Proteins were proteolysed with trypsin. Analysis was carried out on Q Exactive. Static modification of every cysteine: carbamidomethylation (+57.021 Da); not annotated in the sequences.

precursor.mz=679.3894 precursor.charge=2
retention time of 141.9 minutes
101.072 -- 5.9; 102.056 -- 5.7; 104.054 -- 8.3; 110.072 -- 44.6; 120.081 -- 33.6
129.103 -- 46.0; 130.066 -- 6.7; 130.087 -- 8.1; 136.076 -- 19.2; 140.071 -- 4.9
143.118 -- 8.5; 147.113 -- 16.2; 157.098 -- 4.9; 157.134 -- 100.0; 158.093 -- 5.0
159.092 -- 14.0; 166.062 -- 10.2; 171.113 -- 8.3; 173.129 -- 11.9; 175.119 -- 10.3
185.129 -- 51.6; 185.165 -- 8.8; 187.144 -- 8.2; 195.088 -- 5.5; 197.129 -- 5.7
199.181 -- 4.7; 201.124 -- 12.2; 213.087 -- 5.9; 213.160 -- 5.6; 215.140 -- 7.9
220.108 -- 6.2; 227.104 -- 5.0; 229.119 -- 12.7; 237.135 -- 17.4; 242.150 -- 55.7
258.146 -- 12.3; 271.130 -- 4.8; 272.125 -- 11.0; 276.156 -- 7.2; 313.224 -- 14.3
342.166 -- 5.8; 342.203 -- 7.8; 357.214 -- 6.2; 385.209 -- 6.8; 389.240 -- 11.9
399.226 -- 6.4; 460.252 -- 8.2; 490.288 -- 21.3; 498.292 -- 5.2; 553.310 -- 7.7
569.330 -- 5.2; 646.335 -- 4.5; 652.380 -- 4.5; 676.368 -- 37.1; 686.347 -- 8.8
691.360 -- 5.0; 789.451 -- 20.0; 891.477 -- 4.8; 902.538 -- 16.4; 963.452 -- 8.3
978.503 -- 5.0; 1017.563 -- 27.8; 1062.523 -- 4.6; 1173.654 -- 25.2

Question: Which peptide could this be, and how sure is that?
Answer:
* ALGVDLLWTLEK: 0.99

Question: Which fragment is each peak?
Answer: 147.11 -> y1, 276.16 -> y2, 389.24 -> y3, 490.29 -> y4, 676.37 -> y5, 789.45 -> y6, 902.54 -> y7, 1017.56 -> y8, 1173.65 -> y10, 185.13 -> b2, 242.15 -> b3, 569.33 -> b6, 129.10 -> y1-H2O, 130.09 -> y1-NH3, 258.15 -> y2-H2O, 157.13 -> a2, 143.12 -> int(LG-CO), 157.10 -> int(GV), 171.11 -> int(LG), 187.14 -> int(TL-CO), 197.13 -> int(TL-H2O), 201.12 -> int(DL-CO), 215.14 -> int(TL), 229.12 -> int(DL), 272.13 -> int(GVD), 342.20 -> int(DLL), 385.21 -> int(LGVD), 102.06 -> imm E, 159.09 -> imm W

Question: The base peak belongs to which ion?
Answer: m/z: 157.134 | Ion: a2 | Description: the first 2 residues (AL), charge 1+, minus CO

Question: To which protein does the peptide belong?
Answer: Glucose-6-phosphatase catalytic subunit 1 (g6pc1a.2, A0A8P4KU33), residues 234 to 245; it is shared, with other genes numbering 3.